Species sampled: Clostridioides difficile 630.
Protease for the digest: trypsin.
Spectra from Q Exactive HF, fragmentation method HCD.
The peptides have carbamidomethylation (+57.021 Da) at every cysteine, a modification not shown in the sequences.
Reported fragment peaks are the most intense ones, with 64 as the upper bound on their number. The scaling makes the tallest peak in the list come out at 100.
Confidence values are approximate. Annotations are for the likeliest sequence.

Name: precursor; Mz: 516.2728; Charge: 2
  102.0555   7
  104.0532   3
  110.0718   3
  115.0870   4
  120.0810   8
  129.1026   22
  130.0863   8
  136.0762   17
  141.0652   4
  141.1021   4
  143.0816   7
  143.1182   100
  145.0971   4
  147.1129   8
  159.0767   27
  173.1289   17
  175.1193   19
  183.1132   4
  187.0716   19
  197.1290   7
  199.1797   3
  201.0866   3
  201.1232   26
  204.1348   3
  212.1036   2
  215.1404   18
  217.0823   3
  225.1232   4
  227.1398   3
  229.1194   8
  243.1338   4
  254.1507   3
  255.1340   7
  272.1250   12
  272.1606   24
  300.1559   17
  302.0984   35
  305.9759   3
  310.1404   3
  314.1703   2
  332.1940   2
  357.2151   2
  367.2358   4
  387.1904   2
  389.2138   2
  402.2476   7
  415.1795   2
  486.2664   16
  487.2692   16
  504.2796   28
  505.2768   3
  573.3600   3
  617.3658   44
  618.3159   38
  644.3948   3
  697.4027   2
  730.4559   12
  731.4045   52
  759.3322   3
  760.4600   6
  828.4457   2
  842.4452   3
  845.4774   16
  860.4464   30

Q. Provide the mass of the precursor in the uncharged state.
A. 1030.531 Da, the result of (m/z minus 1.00728) times 2.

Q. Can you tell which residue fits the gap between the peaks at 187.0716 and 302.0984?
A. A difference of 115.0268 is observed; it matches aspartate (D), residue mass 115.0269.

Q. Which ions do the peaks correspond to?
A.
| m/z | ion |
|---|---|
| 102.0555 | immonium E |
| 159.0767 | a2 |
| 175.1193 | y1 |
| 187.0716 | b2 |
| 300.1559 | ADI internal |
| 302.0984 | b3 |
| 357.2151 | y6-NH3^2+ |
| 387.1904 | a4 |
| 415.1795 | b4 |
| 486.2664 | y4-H2O |
| 504.2796 | y4 |
| 617.3658 | y5 |
| 730.4559 | y6 |
| 828.4457 | y7-NH3 |
| 845.4774 | y7 |

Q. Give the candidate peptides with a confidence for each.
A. DADIITVER
Confidence in the match: almost certain

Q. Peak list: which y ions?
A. y1, y4, y5, y6 and y7.

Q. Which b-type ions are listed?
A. b2, b3 and b4.